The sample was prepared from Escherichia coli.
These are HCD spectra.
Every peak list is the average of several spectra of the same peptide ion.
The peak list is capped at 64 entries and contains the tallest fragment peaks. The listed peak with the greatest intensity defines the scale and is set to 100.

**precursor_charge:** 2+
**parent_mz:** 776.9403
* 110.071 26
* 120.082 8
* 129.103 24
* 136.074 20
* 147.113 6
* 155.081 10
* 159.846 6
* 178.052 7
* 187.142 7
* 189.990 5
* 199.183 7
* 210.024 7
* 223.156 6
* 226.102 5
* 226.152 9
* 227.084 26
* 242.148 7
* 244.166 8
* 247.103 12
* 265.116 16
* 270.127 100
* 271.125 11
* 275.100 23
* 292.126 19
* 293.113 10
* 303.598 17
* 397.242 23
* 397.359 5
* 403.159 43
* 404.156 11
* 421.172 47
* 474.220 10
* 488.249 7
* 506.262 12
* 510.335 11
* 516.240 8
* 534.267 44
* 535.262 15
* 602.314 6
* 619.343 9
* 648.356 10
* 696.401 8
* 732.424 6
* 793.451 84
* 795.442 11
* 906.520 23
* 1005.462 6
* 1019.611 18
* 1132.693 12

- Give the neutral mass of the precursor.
  Mass (neutral) 1551.866 Da, computed as (m/z − 1.00728) × 2.

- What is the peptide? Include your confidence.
  EYQILLPGEIHIK
Estimated confidence: very high, 99%
Runners-up: none

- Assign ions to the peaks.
  147.113 y1+, 397.242 y3+, 510.335 y4+, 696.401 y6+, 793.451 y7+, 906.520 y8+, 1019.611 y9+, 1132.693 y10+, 293.113 b2+, 421.172 b3+, 534.267 b4+, 129.103 y1-H2O+, 275.100 b2-H2O+, 403.159 b3-H2O+, 404.156 b3-NH3+, 516.240 b4-H2O+, 265.116 a2+, 506.262 a4+, 155.081 int(PG), 242.148 int(QI), 292.126 int(YQ), 110.071 imm H, 136.074 imm Y, 535.262 b4+ isotope